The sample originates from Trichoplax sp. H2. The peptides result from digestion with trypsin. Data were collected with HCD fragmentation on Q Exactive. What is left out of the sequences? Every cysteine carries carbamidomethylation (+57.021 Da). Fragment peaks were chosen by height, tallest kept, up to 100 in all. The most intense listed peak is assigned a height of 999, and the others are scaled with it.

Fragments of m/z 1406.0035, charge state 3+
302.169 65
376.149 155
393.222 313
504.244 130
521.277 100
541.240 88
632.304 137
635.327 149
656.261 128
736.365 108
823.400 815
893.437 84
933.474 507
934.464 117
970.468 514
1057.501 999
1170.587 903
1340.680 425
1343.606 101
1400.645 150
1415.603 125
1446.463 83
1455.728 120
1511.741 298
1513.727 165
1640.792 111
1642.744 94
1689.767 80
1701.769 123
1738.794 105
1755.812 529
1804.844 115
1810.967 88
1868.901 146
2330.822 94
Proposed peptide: SITPYDKQPQWEDITDSTEIIDEGNGILSFSTNQFAR
ID confidence: highly likely
Chemical formula: C185H279N47O66 | Theoretical neutral mass: 4214.9920 Da | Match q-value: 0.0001 | Protein: Death domain-containing protein (TRIADDRAFT_24276, B3RVS2) | Measured neutral mass: 4214.989 Da
Explained peaks:
* 393.222 = y_3
* 521.277 = y_4
* 635.327 = y_5
* 736.365 = y_6
* 823.400 = y_7
* 970.468 = y_8
* 1057.501 = y_9
* 1170.587 = y_10
* 1340.680 = y_12
* 1511.741 = y_14
* 1640.792 = y_15
* 1755.812 = y_16
* 1868.901 = y_17
* 302.169 = b_3
* 933.474 = b_8
* 1701.769 = b_14
* 504.244 = y_4-NH3
* 1738.794 = y_16-NH3
* 376.149 = int. PYD
* 541.240 = int. PQWE
* 632.304 = int. PYDKQ
* 656.261 = int. PQWED